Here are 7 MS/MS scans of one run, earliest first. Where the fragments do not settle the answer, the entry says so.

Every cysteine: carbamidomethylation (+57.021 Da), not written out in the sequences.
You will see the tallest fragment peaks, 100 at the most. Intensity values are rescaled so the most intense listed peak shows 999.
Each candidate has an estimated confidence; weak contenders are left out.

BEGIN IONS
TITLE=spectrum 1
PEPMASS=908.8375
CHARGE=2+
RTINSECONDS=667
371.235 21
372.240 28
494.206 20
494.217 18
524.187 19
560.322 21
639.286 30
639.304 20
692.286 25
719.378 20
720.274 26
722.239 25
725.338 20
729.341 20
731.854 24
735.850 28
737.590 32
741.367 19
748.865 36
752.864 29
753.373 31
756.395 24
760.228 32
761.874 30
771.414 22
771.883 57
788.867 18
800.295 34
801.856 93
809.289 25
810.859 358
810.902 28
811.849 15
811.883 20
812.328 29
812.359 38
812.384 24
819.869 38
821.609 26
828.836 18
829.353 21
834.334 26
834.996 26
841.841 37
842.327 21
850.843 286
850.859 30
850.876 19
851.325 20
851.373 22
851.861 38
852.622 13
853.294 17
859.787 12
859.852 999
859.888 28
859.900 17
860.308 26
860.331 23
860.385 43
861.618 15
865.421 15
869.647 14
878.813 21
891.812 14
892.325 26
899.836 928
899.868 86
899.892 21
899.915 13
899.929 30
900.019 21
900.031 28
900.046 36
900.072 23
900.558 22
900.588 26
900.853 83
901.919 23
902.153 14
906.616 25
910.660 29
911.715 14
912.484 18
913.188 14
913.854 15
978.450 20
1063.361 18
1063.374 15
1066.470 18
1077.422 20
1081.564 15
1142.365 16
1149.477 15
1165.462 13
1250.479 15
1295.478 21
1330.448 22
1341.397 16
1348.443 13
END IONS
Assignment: EAS(+79.97)RES(+79.97)SRDTS(+79.97)PVR
Probability: 0.35
Other candidates: EAS(+79.97)RESS(+79.97)RDTS(+79.97)PVR, probability 0.30; EAS(+79.97)RES(+79.97)SRDT(+79.97)SPVR, probability 0.05; EAS(+79.97)RESS(+79.97)RDT(+79.97)SPVR, probability 0.05
Too few site-determining ions to place the modification firmly.
Annotation for the leading candidate: y(3) +PVR (371.24); y(5) +TS(+79.97) (639.29); b(4) (524.19); b(8) (1063.36); y(9)-98 (1066.47); y(12)-17^2+ (800.30); b(6)-98 (722.24); b(7)-98 (809.29); b(11)-98 (1348.44); precursor-98^2+ (859.85); precursor-18^2+ (899.84)

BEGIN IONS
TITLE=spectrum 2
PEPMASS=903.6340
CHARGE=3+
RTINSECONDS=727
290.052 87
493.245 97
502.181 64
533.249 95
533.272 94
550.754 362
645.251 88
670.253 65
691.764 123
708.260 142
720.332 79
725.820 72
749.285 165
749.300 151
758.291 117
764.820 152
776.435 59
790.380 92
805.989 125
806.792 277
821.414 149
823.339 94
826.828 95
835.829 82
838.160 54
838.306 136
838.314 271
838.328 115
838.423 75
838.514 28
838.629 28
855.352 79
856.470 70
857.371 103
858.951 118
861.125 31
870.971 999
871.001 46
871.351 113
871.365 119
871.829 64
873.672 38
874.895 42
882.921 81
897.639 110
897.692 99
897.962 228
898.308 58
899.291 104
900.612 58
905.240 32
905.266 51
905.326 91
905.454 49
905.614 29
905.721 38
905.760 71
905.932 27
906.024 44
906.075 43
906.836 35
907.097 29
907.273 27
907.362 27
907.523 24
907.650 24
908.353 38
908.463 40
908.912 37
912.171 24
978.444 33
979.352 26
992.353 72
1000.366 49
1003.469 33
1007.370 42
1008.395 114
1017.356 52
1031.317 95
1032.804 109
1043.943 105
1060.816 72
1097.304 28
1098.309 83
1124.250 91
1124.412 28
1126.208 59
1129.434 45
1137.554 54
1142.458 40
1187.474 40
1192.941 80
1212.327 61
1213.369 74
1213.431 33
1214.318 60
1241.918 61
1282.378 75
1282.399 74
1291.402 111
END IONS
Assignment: KGFEEEHKDS(+79.97)DDDS(+79.97)S(+79.97)DDEQEK
Probability: 0.95
Monoisotopic mass: 2707.8725 Da
Mass error: +2.8 ppm
Matched intensity: 33%
Bonds covered: 9 of 20
Organism: Homo sapiens
Annotation: y(4) (533.25); y(8) (1097.30); y(9) +D (1212.33); b(6) (720.33); b(7) +H (857.37); b(8)^2+ +K (493.25); b(9)^2+ +D (550.75); b(11)^2+ +S(+79.97)D (691.76); b(12)^2+ +D (749.29); b(13)^2+ +D (806.79); b(16)^2+ +S(+79.97)S(+79.97)D (1031.32); y(20)-98^2+ (1241.92); y(20)-17^2+ (1282.38); precursor-98^3+ (870.97); precursor-18^3+ (897.64); precursor-17^3+ (897.96)

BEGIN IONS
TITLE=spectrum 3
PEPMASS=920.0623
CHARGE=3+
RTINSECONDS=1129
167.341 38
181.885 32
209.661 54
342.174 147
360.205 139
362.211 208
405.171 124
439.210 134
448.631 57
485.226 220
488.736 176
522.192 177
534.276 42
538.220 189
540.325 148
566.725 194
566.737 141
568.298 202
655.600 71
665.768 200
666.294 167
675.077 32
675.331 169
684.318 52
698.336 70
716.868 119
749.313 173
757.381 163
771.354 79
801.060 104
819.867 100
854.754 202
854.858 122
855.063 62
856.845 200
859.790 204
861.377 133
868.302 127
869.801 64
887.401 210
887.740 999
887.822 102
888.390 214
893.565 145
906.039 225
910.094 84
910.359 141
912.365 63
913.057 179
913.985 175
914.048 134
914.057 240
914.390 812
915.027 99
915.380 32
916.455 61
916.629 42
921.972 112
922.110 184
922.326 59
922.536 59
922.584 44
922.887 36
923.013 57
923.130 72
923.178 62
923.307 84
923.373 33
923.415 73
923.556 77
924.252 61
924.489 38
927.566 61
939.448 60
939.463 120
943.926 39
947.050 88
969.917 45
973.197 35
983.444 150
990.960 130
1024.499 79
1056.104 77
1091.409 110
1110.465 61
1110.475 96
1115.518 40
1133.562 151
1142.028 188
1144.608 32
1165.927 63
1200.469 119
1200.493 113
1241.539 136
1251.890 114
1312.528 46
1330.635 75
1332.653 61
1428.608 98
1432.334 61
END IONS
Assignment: TEEARPSPAPGPGT(+79.97)PTGT(+79.97)PTRT(+79.97)PSR
Probability: 0.15
Other candidates: TEEARPSPAPGPGT(+79.97)PTGT(+79.97)PTRTPS(+79.97)R, probability 0.10; TEEARPSPAPGPGT(+79.97)PTGTPTRT(+79.97)PS(+79.97)R, probability 0.10; TEEARPSPAPGPGT(+79.97)PTGT(+79.97)PT(+79.97)RTPSR, probability 0.05
Too few site-determining ions to place the modification firmly.
Annotation for the leading candidate: y(8)^2+ (538.22); y(9)^2+ +G (566.74); y(11)^2+ +PT (665.77); y(16)^2+ (910.36); b(6) (684.32); b(7) +S (771.35); b(9) +PA (939.45); b(14) (1428.61); b(22)^2+ (1200.49); y(3)-17 (342.17); y(11)-18 (1312.53); y(16)-98^2+ (861.38); y(21)-98^2+ (1115.52); b(14)-98 (1330.64); precursor-98^3+ (887.40); precursor-18^3+ (914.06); precursor-17^3+ (914.39)

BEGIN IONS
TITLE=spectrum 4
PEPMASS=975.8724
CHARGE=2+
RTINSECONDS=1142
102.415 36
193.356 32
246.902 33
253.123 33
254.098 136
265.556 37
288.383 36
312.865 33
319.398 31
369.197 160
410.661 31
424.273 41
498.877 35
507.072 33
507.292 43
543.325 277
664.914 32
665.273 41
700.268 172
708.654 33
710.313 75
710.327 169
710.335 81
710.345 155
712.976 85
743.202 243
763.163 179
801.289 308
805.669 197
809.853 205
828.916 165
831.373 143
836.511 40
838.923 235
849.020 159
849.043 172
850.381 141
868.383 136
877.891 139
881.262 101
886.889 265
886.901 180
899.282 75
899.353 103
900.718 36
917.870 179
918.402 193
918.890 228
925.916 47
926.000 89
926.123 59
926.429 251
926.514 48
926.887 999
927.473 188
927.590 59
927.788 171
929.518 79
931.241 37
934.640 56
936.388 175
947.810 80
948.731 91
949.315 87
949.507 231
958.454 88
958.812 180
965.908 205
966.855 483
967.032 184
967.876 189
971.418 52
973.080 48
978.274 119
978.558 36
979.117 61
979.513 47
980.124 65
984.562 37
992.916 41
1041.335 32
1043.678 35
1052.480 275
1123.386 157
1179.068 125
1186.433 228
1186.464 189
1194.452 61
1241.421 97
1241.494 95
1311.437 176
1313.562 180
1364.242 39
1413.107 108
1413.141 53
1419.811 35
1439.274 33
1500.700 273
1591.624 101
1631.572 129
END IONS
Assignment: RYSS(+79.97)S(+79.97)GTPSSAS(+79.97)PALSR
Probability: 0.10
Other candidates: RYS(+79.97)SS(+79.97)GTPSSAS(+79.97)PALSR, probability 0.05; RYS(+79.97)S(+79.97)SGTPSSAS(+79.97)PALSR, probability 0.05; RYSS(+79.97)SGT(+79.97)PSSAS(+79.97)PALSR, probability 0.05
Too few site-determining ions to place the modification firmly.
Annotation for the leading candidate: y(5) (543.33); y(6) +S(+79.97) (710.33); y(8) +SA (868.38); y(10) +PS (1052.48); y(15) (1631.57); b(7) (899.28); b(11) (1241.42); y(8)-18 (850.38); b(7)-98 (801.29); b(7)-18 (881.26); b(15)-98 (1591.62); precursor-98^2+ (926.89); precursor-18^2+ (966.86)

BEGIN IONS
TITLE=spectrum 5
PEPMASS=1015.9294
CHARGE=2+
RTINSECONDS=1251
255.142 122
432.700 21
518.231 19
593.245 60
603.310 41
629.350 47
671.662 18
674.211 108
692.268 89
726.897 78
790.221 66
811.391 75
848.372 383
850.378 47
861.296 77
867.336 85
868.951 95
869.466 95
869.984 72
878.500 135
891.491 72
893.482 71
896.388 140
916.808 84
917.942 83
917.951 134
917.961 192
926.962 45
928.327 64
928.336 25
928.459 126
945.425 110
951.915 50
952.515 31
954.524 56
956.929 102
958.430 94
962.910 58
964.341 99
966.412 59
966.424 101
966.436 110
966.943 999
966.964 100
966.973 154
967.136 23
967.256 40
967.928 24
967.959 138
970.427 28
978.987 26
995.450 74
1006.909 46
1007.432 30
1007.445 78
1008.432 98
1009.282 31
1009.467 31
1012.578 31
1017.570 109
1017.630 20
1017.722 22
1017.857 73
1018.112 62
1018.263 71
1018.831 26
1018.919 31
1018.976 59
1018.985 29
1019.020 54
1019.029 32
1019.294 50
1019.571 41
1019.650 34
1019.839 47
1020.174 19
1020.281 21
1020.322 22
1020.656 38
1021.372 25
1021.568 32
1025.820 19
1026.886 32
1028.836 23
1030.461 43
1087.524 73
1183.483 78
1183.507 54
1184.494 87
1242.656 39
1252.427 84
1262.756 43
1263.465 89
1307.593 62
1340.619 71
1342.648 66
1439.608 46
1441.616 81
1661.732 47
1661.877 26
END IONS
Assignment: AGLGS(+79.97)PERPPKTS(+79.97)PGS(+79.97)PR
Probability: 0.40
Annotation: y(5) (593.25); y(7) +TS(+79.97) (861.30); y(10) +PPK (1183.48); y(16)^2+ (951.92); b(7) (692.27); b(8) +R (848.37); b(9) +P (945.43); y(2)-17 (255.14); b(16)-98 (1661.73); precursor-98^2+ (966.94); precursor-17^2+ (1007.43); y(10) 13C (1184.49)

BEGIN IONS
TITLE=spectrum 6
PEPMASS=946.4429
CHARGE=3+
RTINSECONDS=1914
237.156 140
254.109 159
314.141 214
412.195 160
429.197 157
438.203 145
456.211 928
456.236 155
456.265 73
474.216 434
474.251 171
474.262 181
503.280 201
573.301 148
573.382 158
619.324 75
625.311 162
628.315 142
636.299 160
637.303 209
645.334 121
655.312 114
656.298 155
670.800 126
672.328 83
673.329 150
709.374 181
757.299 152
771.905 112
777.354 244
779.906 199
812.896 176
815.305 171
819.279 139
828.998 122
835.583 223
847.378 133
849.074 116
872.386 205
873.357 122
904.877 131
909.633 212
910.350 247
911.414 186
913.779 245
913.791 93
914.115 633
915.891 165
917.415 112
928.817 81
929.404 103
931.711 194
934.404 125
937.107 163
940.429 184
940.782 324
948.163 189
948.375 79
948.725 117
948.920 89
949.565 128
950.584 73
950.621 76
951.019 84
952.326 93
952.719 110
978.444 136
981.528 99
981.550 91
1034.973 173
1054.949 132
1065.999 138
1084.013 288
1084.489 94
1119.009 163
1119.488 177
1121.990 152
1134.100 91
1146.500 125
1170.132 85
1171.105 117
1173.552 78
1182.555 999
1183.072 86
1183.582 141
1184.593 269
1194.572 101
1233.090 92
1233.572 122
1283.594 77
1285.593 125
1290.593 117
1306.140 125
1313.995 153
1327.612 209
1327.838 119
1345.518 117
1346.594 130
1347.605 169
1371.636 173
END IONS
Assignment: PSSTTPTPLVSETGGNS(+79.97)PSDKVDNELK
Probability: 0.55
Other candidates: PSSTTPTPLVSETGGNSPS(+79.97)DKVDNELK, probability 0.20
Too few site-determining ions to place the modification firmly.
Annotation for the leading candidate: y(4) (503.28); y(11)^2+ (656.30); y(18)^2+ (978.44); y(19)^2+ +L (1034.97); y(22)^2+ +PTP (1182.56); y(23)^2+ +T (1233.09); y(24)^2+ +T (1283.59); b(5) (474.22); b(7) +PT (672.33); b(10) +PLV (981.53); y(22)-18^2+ (1173.55); b(3)-18 (254.11); b(5)-18 (456.21); precursor-98^3+ (913.78); precursor-18^3+ (940.43); precursor-17^3+ (940.78); precursor-98^3+ 13C (914.12)

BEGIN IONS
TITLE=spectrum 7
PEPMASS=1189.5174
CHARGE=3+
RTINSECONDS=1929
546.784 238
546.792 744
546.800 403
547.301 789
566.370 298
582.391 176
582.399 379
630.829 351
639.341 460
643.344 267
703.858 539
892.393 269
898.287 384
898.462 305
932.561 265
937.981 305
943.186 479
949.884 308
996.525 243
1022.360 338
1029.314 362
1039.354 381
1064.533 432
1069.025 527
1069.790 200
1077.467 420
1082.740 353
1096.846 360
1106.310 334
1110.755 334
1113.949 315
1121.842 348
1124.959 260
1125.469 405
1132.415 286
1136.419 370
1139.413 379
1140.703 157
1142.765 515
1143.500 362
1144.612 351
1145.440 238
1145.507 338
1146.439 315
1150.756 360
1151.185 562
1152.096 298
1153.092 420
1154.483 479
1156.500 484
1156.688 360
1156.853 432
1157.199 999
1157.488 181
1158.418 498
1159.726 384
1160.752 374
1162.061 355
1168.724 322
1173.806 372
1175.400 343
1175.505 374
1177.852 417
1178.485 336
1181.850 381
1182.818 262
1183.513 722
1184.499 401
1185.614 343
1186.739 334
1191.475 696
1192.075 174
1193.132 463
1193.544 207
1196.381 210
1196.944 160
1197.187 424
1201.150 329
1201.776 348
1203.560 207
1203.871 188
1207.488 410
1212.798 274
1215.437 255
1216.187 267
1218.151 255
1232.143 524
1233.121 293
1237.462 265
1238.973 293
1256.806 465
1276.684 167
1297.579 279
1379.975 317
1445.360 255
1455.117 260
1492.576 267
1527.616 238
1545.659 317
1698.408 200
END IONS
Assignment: none found

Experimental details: Derived from Homo sapiens. Proteins were cut into peptides with trypsin.